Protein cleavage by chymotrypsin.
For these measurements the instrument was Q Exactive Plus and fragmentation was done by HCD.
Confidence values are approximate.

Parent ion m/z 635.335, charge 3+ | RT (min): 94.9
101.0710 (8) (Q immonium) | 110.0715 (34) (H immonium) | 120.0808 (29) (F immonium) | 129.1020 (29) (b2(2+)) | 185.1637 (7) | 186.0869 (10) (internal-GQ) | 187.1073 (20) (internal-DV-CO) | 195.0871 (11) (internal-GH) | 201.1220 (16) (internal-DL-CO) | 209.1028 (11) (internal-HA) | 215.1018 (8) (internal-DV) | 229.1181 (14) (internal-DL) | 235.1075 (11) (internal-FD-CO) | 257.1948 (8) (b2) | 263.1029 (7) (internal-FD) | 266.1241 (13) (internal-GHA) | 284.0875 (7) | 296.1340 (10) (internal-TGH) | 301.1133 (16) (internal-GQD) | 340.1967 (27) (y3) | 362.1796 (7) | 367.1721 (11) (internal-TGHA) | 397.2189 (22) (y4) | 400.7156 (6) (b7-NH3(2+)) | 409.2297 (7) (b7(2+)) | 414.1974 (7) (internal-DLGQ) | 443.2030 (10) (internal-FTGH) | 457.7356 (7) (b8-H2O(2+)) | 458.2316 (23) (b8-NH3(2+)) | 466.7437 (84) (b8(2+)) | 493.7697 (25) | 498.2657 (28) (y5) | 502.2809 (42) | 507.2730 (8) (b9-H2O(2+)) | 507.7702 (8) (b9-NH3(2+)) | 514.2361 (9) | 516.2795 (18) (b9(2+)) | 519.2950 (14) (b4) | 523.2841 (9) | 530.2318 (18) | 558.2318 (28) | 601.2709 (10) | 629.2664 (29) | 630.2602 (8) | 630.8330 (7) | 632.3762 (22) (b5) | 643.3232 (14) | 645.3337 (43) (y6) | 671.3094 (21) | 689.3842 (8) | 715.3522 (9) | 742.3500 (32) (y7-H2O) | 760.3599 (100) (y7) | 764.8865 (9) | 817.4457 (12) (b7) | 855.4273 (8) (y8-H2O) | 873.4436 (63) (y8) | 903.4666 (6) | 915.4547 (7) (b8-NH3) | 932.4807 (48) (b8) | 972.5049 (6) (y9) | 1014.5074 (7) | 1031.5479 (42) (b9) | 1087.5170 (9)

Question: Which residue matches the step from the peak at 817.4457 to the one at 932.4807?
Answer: They sit 115.0350 apart, and that matches aspartate (D) (residue mass 115.0269).

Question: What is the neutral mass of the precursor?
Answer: The expression (m/z − 1.00728) × 3 evaluates to 1902.983 Da.

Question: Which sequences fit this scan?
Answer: KKFDLGQDVIDFTGHAL
Confidence: 99%

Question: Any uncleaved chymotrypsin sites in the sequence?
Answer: 3, on the C-terminal side of F3, L5 and F12.

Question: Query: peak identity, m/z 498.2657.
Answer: You are looking at y5 at m/z 498.2657, which corresponds to the last 5 residues (TGHAL), charge 1+.

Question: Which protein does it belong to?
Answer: Rab GDP dissociation inhibitor beta (GDI2, P50395), residues 173 to 189.